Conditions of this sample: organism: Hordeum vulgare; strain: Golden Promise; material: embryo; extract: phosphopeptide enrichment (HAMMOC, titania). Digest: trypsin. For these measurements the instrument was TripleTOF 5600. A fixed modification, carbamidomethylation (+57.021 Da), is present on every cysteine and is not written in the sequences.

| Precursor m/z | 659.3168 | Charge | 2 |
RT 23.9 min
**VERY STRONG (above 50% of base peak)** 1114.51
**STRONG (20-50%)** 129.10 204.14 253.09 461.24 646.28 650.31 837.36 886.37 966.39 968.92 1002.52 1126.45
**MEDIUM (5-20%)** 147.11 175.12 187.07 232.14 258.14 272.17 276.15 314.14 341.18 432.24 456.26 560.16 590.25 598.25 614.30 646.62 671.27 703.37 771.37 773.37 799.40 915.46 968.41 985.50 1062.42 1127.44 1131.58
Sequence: DAEDALRDLDGK (confidence 0.98)
Precursor error: -1.3 ppm; Explained intensity: 32%; Bonds covered: 6 of 11; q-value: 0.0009; Observed mass: 1316.619 Da; Order taken from the database: D1-A2, D4-L6, D8-D10
Ion assignments:
147.11: y1
187.07: b2
204.14: y2
650.31: prec-H2O++
703.37: y6
771.37: b7
985.50: y9-NH3
1002.52: y9
1114.51: b10
1131.58: y10